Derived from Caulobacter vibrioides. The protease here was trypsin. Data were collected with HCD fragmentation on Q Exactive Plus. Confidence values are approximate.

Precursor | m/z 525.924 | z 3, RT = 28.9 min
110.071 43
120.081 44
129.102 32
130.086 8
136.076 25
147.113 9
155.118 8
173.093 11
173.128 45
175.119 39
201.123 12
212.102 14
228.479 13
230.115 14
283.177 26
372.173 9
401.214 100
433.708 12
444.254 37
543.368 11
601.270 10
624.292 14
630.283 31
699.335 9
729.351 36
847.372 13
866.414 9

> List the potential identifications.
GATVFAYHVNDPER [99%]

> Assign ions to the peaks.
175.119 [y1]; 401.214 [y3]; 630.283 [y5]; 729.351 [y6]; 866.414 [y7]; 433.708 [y7^2+]; 624.292 [y10^2+]; 230.115 [b3]; 212.102 [b3-18]; 173.093 [int AT]; 173.128 [int TV-28]; 201.123 [int TV]; 110.071 [imm(H)]; 120.081 [imm(F)]; 136.076 [imm(Y)]

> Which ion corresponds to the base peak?
For m/z 401.214, the assignment is y3: the last 3 residues (PER), charge 1+.

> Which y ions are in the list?
y1, y3, y5, y6, y7 and y10.